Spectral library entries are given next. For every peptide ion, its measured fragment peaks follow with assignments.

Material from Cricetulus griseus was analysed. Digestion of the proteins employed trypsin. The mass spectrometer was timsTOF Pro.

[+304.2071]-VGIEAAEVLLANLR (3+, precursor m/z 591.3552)
141.082 20
143.087 21
147.097 5
156.110 13
159.096 8
166.090 7
173.096 27
175.120 32 y1
183.112 18
184.090 5
200.139 19
203.104 15
211.115 8
219.123 6
227.141 11
229.124 8
231.136 12
239.173 8
253.187 74
255.250 100
257.256 83
261.269 90
265.284 89
275.178 5
277.169 6
299.175 5
309.210 25
313.244 16
315.119 24
326.183 4
337.118 9
339.211 3
353.230 6
357.314 3
369.255 12
371.201 16
376.252 5
384.263 3
397.285 26
401.219 32
402.250 6 y3
404.282 17 b1
412.257 4 LLAN internal
418.297 4
439.228 6
461.304 63 b2
473.282 29 y4
546.390 13 a3
574.387 52 b3
586.367 54 y5
675.432 13 a4
699.448 67 y6
703.428 96 b4
746.455 5
756.462 3 b5-H2O
769.428 9
774.469 40 b5
798.520 23 y7
845.505 24 b6
909.559 8 y8-H2O
927.564 17 y8
974.546 28 b7
998.594 3 y9
1070.631 4
P(correct): 99%

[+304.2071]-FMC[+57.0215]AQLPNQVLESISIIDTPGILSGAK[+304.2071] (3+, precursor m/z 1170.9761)
155.085 30
173.132 16
185.159 5
189.088 4
194.094 4
199.101 5
212.104 16 PN internal
229.134 14
251.174 43
255.251 44
257.258 67
259.264 50
261.272 48
263.274 46
267.292 45
268.164 4 PGI internal
333.160 4
340.167 6
363.162 4
399.221 7
401.240 13 SISI internal
439.228 5 PNQV internal
451.320 5 y1
485.260 6
522.354 5 y2
530.286 4
552.314 8 PNQVL internal
579.374 11 y3
666.410 22 y4
681.352 12 PNQVLE internal
697.350 4
733.357 5
748.384 4
750.380 9
779.493 22 y5
814.394 8 b4
863.459 8
868.948 4
894.447 4
902.951 7
942.447 19 b5
949.599 8 y7
950.487 5
959.495 15
1046.648 86 y8
1055.533 100 b6
1059.552 5
1147.702 11 y9
1164.964 5 precursor-H2O+++
1233.137 5
1262.723 13 y10
1375.806 10 y11
1394.694 38 b9
1478.773 4
1493.743 88 b10
1606.844 37 b11
1718.845 7 b12-NH3
1735.886 26 b12
1822.922 18 b13
1918.987 5 b14-NH3
2004.017 9
2023.037 8 b15
2466.269 5
3495.908 4
P(correct): 99%

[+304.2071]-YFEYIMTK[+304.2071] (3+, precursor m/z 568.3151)
117.058 2
136.077 88 imm. Y
160.085 2
169.136 2
173.150 3
176.089 1
186.155 2
205.107 3
214.168 1
219.147 4
223.102 4
230.168 2
232.181 2
235.124 4
237.093 21
239.152 28
241.161 4
247.218 3
253.242 55
255.250 85
257.256 85
259.261 84
263.276 72
265.284 100
275.102 1
293.218 2
304.219 2
317.188 5
321.172 2
343.224 4
349.306 3
353.198 2
357.263 2
376.248 2
440.283 3 a1
451.319 13 y1
468.278 20 b1
482.762 1
515.897 1
534.362 2 y2-H2O
552.364 28 y2
562.347 2
565.374 1
576.365 2
587.354 8 a2
603.354 1
609.426 3
614.337 3
615.347 33 b2
623.382 2
664.258 2
665.400 2 y3-H2O
683.407 11 y3
716.390 15 a3
743.383 4
744.386 68 b3
775.564 1
839.254 1
861.488 1
879.459 6 a4
907.453 18 b4
938.561 1
996.431 1
1100.440 2
P(correct): 99%

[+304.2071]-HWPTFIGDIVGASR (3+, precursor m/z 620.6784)
120.081 49 imm. F
136.077 12
161.106 7
181.100 8
183.108 6
189.100 4
201.119 11
207.154 3
213.151 3
219.136 25
221.135 7
229.137 8
251.249 72
255.250 71
257.255 78
259.259 100
261.267 84
265.284 79
281.135 7
283.155 7
285.151 10
286.140 3
305.222 11
313.115 9
315.160 14
317.177 64
319.186 14
323.231 4
333.171 9
341.219 10
349.229 10
353.184 6
369.303 8
373.178 9 y4-NH3
414.275 7 a1
417.285 3
429.258 3
442.273 20 b1
489.277 6 y5
565.342 4
579.836 3
600.365 14 a2
602.362 8 y6
604.368 4
628.342 11 b2
632.327 4
693.395 3
700.378 3
717.400 3 y7
774.405 21 y8
776.406 3
887.487 7 y9
943.521 10
944.621 4
1034.569 7 y10
1080.589 3
1083.642 3
1109.604 9
1181.736 7
1211.817 3
1314.764 35
1357.814 5
1511.726 3
1692.586 4
P(correct): 99%